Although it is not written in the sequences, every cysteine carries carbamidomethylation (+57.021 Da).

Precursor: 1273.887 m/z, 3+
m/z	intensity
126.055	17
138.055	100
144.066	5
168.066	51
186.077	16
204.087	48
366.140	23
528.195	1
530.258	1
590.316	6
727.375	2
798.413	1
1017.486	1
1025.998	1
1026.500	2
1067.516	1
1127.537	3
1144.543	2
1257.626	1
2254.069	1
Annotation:
590.316 → y6
727.375 → y7
798.413 → y8
1144.543 → y11
1257.626 → y12
530.258 → b5
138.055 → HexNAc fragment
144.066 → HexNAc fragment
168.066 → HexNAc-2H2O
186.077 → HexNAc-H2O
204.087 → HexNAc
366.140 → HexHexNAc
528.195 → Hex2HexNAc
1025.998 → Y0++
2254.069 → Y1
1026.500 → Y0++ iso1
What it could be:
1) SSLNQTYICSVAHPASSTK carrying about 1769 Da of N-glycan of unsettled composition, 90%

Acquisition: The sample derives from Equus caballus. Proteolysis: trypsin. The instrument was Q Exactive.